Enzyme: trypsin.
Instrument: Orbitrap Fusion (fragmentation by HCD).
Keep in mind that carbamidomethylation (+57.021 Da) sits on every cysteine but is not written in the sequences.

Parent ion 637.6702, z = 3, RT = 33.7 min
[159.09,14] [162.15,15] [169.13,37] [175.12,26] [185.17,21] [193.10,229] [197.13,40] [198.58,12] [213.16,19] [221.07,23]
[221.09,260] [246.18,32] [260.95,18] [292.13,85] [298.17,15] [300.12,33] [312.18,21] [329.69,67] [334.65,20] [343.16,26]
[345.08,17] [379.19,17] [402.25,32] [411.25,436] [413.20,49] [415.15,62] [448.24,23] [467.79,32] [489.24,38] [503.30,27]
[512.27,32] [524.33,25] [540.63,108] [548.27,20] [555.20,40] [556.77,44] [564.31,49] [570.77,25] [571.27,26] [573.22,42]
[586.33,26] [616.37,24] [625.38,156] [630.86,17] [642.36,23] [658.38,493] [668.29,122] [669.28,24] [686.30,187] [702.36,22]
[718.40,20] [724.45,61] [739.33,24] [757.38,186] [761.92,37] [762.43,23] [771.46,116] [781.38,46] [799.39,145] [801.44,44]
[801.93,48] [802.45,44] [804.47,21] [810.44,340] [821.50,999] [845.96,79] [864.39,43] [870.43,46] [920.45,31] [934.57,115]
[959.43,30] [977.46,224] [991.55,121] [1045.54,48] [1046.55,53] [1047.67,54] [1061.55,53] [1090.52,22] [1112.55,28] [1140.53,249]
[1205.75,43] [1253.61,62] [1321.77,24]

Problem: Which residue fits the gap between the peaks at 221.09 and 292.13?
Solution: Peak-to-peak difference 71.04; matches alanine (A), residue mass 71.04.

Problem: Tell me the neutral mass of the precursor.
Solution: Mass (neutral) 1909.989 Da, computed as (m/z − 1.00728) × 3.

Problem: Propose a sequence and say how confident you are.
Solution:
* GYAPSDDGTLIPVTLVHR 99%

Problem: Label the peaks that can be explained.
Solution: 169.13 is internal-PV-CO, 175.12 is y1, 193.10 is a2, 197.13 is internal-PV, 221.09 is b2, 292.13 is b3, 300.12 is internal-PSD, 312.18 is y2, 402.25 is y7-H2O²⁺, 411.25 is y3, 415.15 is internal-PSDD, 467.79 is y8²⁺, 524.33 is y4, 540.63 is y15³⁺, 564.31 is y16³⁺, 573.22 is internal-PSDDGT, 625.38 is y5, 718.40 is y13²⁺, 724.45 is y6, 761.92 is y14²⁺, 801.44 is y15-H2O²⁺, 801.93 is y15-NH3²⁺, 804.47 is y7-NH3, 810.44 is y15²⁺, 821.50 is y7, 845.96 is y16²⁺, 1047.67 is y9, 1090.52 is b11, 1205.75 is y11